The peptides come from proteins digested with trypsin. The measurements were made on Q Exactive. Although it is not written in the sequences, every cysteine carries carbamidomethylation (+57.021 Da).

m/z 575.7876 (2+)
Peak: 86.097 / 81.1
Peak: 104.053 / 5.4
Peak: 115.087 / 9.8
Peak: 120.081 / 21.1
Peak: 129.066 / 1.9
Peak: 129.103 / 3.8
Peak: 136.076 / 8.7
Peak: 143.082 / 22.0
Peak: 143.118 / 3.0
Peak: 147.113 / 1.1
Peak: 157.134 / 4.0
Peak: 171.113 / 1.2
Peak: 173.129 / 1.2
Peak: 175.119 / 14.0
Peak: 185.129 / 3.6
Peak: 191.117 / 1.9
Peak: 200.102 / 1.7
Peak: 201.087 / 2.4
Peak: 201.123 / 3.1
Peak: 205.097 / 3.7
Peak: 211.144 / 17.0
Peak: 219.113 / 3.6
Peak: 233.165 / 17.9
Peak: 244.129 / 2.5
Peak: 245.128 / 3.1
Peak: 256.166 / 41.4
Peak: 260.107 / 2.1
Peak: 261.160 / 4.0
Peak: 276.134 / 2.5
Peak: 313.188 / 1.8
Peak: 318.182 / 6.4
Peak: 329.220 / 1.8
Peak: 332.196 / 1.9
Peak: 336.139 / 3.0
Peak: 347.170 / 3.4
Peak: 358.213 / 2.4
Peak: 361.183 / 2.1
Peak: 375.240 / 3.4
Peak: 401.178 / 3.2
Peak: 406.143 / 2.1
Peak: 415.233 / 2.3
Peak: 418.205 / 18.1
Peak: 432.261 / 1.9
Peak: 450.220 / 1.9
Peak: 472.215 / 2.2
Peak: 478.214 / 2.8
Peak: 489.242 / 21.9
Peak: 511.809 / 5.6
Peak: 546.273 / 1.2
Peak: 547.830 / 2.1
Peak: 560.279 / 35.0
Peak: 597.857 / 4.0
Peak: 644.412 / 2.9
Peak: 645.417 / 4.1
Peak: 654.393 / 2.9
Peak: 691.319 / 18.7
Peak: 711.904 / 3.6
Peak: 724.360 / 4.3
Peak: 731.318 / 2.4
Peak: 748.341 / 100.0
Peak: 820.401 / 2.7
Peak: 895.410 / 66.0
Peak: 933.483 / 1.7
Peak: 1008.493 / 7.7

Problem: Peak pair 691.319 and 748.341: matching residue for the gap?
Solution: A difference of 57.022 is observed; it matches glycine (G), residue mass 57.021.

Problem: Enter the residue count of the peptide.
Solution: 12 residues in total.

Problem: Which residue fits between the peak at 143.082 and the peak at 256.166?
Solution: The step is 113.084; leucine or isoleucine (L/I) has residue mass 113.084 and matches it.

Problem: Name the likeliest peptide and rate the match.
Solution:
1) AALFGMAAGGER (almost certain, 99%)

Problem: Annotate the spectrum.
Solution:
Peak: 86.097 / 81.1 immonium L/I
Peak: 104.053 / 5.4 immonium M
Peak: 115.087 / 9.8 a2
Peak: 120.081 / 21.1 immonium F
Peak: 129.066 / 1.9 internal-AG
Peak: 129.103 / 3.8 n/a
Peak: 136.076 / 8.7 n/a
Peak: 143.082 / 22.0 b2
Peak: 143.118 / 3.0 n/a
Peak: 147.113 / 1.1 n/a
Peak: 157.134 / 4.0 internal-AL-CO
Peak: 171.113 / 1.2 n/a
Peak: 173.129 / 1.2 n/a
Peak: 175.119 / 14.0 y1
Peak: 185.129 / 3.6 internal-AL
Peak: 191.117 / 1.9 n/a
Peak: 200.102 / 1.7 internal-AAG
Peak: 201.087 / 2.4 n/a
Peak: 201.123 / 3.1 n/a
Peak: 205.097 / 3.7 internal-FG
Peak: 211.144 / 17.0 n/a
Peak: 219.113 / 3.6 n/a
Peak: 233.165 / 17.9 internal-LF-CO
Peak: 244.129 / 2.5 n/a
Peak: 245.128 / 3.1 n/a
Peak: 256.166 / 41.4 b3
Peak: 260.107 / 2.1 internal-GMA
Peak: 261.160 / 4.0 internal-LF
Peak: 276.134 / 2.5 n/a
Peak: 313.188 / 1.8 n/a
Peak: 318.182 / 6.4 internal-LFG
Peak: 329.220 / 1.8 n/a
Peak: 332.196 / 1.9 internal-ALF
Peak: 336.139 / 3.0 internal-FGM
Peak: 347.170 / 3.4 n/a
Peak: 358.213 / 2.4 n/a
Peak: 361.183 / 2.1 y3
Peak: 375.240 / 3.4 n/a
Peak: 401.178 / 3.2 y4-NH3
Peak: 406.143 / 2.1 n/a
Peak: 415.233 / 2.3 n/a
Peak: 418.205 / 18.1 y4
Peak: 432.261 / 1.9 n/a
Peak: 450.220 / 1.9 n/a
Peak: 472.215 / 2.2 y5-NH3
Peak: 478.214 / 2.8 n/a
Peak: 489.242 / 21.9 y5
Peak: 511.809 / 5.6 n/a
Peak: 546.273 / 1.2 n/a
Peak: 547.830 / 2.1 n/a
Peak: 560.279 / 35.0 y6
Peak: 597.857 / 4.0 n/a
Peak: 644.412 / 2.9 n/a
Peak: 645.417 / 4.1 n/a
Peak: 654.393 / 2.9 n/a
Peak: 691.319 / 18.7 y7
Peak: 711.904 / 3.6 n/a
Peak: 724.360 / 4.3 n/a
Peak: 731.318 / 2.4 y8-NH3
Peak: 748.341 / 100.0 y8
Peak: 820.401 / 2.7 n/a
Peak: 895.410 / 66.0 y9
Peak: 933.483 / 1.7 n/a
Peak: 1008.493 / 7.7 y10